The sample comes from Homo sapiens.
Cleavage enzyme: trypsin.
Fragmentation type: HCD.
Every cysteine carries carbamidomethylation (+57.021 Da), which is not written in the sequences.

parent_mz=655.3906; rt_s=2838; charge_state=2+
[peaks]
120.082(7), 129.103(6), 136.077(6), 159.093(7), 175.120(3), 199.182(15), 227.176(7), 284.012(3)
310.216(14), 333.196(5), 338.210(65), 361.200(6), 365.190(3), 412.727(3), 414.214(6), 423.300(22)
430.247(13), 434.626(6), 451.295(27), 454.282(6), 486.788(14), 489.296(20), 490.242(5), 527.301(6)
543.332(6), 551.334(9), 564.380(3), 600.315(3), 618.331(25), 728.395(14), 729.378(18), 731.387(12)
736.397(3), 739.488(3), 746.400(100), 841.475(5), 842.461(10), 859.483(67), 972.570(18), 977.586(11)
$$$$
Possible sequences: {"[Gln->pyro-Glu]-QLLLIQERWK": "firm"}
Elemental formula: C62H100N16O15 | Calculated mass: 1308.7554 Da | Precursor mass error: +8.6 ppm | Species: Homo sapiens | Residues the ladder does not order: Q1-L2, Q6-E7, W9-K10
Identified fragments: {"129.103": "y1-H2O", "159.093": "immonium W", "199.182": "LL-CO internal", "227.176": "LL internal", "310.216": "a3", "333.196": "y2", "338.210": "b3", "365.190": "y5-NH3^2", "414.214": "QER internal", "423.300": "a4", "430.247": "y6^2", "451.295": "b4", "486.788": "y7^2", "489.296": "y3", "527.301": "IQER internal", "543.332": "y8^2", "564.380": "b5", "728.395": "y5-H2O", "729.378": "y5-NH3", "746.400": "y5", "841.475": "y6-H2O", "842.461": "y6-NH3", "859.483": "y6", "972.570": "y7", "977.586": "b8"}